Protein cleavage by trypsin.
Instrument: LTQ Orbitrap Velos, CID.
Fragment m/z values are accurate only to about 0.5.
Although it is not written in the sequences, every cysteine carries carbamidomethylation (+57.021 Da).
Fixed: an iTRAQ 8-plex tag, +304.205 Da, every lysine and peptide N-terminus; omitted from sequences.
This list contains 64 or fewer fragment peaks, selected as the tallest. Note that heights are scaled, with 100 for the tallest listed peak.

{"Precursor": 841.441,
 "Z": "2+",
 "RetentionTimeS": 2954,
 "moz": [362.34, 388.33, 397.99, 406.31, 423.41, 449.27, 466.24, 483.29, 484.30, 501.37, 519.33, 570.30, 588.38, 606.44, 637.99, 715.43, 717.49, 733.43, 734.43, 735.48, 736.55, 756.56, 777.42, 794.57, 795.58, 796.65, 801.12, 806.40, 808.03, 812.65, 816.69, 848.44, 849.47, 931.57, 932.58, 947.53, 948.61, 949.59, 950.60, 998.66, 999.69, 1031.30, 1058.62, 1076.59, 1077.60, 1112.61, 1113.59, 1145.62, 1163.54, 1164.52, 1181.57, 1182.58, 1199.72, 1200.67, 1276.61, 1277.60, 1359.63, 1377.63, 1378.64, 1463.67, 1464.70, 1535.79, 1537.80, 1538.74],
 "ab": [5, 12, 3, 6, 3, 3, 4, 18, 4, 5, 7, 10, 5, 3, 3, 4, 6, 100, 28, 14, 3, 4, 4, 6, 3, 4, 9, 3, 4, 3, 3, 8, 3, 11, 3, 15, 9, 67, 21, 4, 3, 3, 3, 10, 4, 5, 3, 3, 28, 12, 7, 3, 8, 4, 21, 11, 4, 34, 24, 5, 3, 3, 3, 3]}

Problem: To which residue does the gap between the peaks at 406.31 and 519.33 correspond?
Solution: The spacing of 113.02 matches leucine or isoleucine (L/I), whose residue mass is 113.08.

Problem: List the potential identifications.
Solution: TLSEVDYSPGPGR - firm

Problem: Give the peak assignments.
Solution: 733.43: y7, 949.59: b6, 734.43: y7 isotope, 1163.54: y11, 1276.61: y12, 950.60: b6 isotope, 483.29: y5, 947.53: y9, 735.48: b4, 1164.52: y11 isotope, 1277.60: y12 isotope, 931.57: b6-H2O, 570.30: y6, 1076.59: y10, 948.61: y9 isotope, 848.44: y8, 1199.72: b8, 1181.57: b8-H2O, 519.33: b2, 406.31: b1, 717.49: b4-H2O, 501.37: b2-H2O, 1112.61: b7, 588.38: b3-H2O, 1077.60: y10 isotope, 466.24: y5-NH3, 1200.67: b8 isotope, 484.30: y5 isotope, 715.43: y7-H2O, 606.44: b3, 736.55: b4 isotope, 1145.62: y11-H2O, 849.47: y8 isotope, 932.58: b6-H2O isotope, 1113.59: b7 isotope, 1058.62: y10-H2O, 1182.58: b8-H2O isotope

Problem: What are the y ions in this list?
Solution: y5, y6, y7, y8, y9, y10, y11 and y12.

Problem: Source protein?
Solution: Phosphatidylinositol 3,4,5-trisphosphate 5-phosphatase 2 (Inppl1, Q9WVR3, Rattus norvegicus), residues 1130 to 1142.

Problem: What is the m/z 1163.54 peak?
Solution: At m/z 1163.54: y11, corresponding to the last 11 residues (SEVDYSPGPGR), charge 1+.

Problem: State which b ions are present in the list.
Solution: b1, b2, b3, b4, b6, b7 and b8.